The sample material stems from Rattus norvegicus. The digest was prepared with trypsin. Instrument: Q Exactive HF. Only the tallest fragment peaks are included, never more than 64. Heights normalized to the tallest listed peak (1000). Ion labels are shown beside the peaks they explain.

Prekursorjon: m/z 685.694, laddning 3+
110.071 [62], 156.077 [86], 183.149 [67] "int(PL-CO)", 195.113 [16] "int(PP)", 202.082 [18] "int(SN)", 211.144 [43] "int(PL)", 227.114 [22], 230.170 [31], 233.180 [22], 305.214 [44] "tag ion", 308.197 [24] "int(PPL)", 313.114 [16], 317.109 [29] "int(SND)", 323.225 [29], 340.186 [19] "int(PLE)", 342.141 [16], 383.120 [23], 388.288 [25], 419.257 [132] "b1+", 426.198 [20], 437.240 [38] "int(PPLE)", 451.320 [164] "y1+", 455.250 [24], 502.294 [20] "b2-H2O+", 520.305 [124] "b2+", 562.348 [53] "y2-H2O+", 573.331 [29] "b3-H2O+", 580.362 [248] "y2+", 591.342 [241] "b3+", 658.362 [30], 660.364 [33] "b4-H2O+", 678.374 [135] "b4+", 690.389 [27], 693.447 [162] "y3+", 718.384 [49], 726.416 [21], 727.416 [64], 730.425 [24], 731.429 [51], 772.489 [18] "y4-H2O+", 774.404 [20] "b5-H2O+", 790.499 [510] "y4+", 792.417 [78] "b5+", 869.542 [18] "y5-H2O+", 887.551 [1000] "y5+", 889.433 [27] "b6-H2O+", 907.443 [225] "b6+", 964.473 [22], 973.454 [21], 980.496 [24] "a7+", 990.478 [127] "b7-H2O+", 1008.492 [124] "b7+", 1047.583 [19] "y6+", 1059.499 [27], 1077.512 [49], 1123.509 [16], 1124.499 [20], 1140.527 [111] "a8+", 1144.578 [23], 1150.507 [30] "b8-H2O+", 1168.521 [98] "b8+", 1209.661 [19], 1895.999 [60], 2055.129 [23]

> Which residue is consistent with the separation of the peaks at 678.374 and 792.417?
With a residue mass of 114.043, asparagine (N) matches the gap of 114.043.

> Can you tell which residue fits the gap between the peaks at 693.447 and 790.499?
The gap comes to 97.052. The residue that fits is proline (P), residue mass 97.053.

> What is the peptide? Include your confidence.
[+304.2071]-NTASNDTC[+57.0215]PPLEK[+304.2071] - 99%

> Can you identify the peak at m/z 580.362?
The annotation at m/z 580.362 is y2+, which stands for the last 2 residues (EK), charge 1+.

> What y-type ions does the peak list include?
y1, y2, y3, y4, y5 and y6.

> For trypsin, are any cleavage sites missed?
Missed sites: 0.

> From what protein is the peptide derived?
Junctophilin (Jph1, A6JF93), residues 618 to 630.